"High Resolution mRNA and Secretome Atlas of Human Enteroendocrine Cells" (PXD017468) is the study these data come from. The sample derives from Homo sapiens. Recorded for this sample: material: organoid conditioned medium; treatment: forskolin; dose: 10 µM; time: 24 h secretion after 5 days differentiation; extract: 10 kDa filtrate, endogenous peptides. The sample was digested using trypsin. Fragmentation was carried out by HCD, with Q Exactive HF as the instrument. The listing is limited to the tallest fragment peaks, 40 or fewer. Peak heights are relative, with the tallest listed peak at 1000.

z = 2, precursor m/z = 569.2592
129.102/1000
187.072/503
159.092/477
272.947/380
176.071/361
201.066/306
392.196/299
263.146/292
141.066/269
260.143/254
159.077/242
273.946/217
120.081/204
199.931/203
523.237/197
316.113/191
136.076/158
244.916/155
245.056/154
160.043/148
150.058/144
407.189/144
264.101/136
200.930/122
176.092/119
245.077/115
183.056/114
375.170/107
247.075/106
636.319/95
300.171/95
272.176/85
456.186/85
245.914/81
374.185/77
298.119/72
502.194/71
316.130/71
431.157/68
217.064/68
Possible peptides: {"ADEWLMKNM": "confident, 99%"}
Modifications: none; Error: +3.9 ppm; Backbone bonds with an ion: 7 of 8; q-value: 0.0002; Neutral mass: 1136.504 Da; Termini: one end was not made by the enzyme
Assigned peaks:
129.102/1000 [?]
187.072/503 [b2+]
159.092/477 [immonium W]
272.947/380 [?]
176.071/361 [?]
201.066/306 [?]
392.196/299 [y3+]
263.146/292 [?]
141.066/269 [?]
260.143/254 [?]
159.077/242 [a2+]
273.946/217 [?]
120.081/204 [?]
199.931/203 [?]
523.237/197 [y4+]
316.113/191 [b3+]
136.076/158 [?]
244.916/155 [?]
245.056/154 [?]
160.043/148 [?]
150.058/144 [y1+]
407.189/144 [?]
264.101/136 [y2+]
200.930/122 [?]
176.092/119 [?]
245.077/115 [?]
183.056/114 [?]
375.170/107 [y3-NH3+]
247.075/106 [y2-NH3+]
636.319/95 [y5+]
300.171/95 [?]
272.176/85 [?]
456.186/85 [?]
245.914/81 [?]
374.185/77 [y3-H2O+]
298.119/72 [?]
502.194/71 [b4+]
316.130/71 [?]
431.157/68 [int. DEW]
217.064/68 [?]